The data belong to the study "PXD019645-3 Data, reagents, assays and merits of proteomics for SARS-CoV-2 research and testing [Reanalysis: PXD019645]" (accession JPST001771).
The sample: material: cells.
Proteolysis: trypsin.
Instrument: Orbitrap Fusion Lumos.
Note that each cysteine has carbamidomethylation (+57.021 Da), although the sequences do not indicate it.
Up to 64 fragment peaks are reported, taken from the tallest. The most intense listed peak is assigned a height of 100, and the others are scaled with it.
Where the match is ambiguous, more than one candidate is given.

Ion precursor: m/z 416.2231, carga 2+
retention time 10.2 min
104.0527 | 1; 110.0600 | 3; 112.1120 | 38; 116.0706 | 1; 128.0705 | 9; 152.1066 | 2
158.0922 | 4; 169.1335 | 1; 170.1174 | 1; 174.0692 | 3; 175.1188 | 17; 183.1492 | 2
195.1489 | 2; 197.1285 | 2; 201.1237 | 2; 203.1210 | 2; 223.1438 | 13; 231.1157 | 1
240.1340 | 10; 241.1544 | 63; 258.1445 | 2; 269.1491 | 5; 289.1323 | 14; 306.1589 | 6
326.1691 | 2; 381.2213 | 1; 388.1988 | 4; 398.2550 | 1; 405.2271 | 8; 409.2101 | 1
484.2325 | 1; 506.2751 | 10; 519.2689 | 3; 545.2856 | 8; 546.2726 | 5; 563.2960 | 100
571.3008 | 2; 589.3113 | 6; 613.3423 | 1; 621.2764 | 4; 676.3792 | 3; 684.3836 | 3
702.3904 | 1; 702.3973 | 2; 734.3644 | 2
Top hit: (-17.03)-QLTTVMR
Estimated probability: 0.98
Modified residues: cyclisation to pyroglutamate on the N-terminus | Molecular formula: C35H62N10O11S | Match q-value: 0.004 | Neutral mass: 830.432 Da
Peak assignments:
- 104.05: immonium M
- 158.09: y1-NH3
- 175.12: y1
- 197.13: a2
- 289.13: y2-NH3
- 306.16: y2
- 326.17: b3
- 388.20: y3-NH3
- 405.23: y3
- 409.21: b4-H2O
- 506.28: y4
- 589.31: y5-H2O
- 702.40: y6-H2O